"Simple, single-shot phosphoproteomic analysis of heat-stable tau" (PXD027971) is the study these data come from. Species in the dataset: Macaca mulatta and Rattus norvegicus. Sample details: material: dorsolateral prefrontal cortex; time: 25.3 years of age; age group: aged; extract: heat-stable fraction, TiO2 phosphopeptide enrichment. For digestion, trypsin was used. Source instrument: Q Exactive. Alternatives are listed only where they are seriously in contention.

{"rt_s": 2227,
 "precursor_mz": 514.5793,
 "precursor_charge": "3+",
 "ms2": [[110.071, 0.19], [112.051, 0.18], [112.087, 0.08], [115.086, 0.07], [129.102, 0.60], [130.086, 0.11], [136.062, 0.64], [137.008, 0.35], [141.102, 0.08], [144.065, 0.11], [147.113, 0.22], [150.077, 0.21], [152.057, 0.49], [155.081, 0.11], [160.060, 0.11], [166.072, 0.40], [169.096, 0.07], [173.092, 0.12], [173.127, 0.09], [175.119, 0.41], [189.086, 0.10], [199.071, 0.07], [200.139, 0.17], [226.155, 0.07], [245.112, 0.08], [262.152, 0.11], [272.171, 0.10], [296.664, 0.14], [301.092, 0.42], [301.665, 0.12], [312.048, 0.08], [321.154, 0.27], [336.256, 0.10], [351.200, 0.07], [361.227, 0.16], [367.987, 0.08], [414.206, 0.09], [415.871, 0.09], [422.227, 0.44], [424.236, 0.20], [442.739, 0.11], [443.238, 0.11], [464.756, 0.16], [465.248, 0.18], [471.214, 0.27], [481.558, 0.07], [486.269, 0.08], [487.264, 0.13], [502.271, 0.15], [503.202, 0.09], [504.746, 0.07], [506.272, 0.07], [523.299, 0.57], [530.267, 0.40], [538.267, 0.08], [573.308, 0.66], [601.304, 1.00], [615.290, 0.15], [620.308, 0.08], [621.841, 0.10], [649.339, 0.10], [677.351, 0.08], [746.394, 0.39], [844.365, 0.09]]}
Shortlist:
- RGSSAAAPPGS[+79.9663]PPPGR: probable, 90%
Elemental formula: C61H101N22O23P
Backbone bonds with an ion: 5 of 15
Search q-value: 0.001
Precursor neutral mass: 1540.716 Da
Order not shown by the fragments: R1-A6, P9-S11, P12-G15
Assigned peaks: 112.087 immonium R-NH3, 175.119 y1, 262.152 y5++, 296.664 y6-H3PO4++, 422.227 y9-H3PO4++, 471.214 y9++, 502.271 a6, 506.272 y5-NH3, 523.299 y5, 530.267 b6, 573.308 a7, 601.304 b7, 649.339 y7-H3PO4, 746.394 y8-H3PO4, 844.365 y8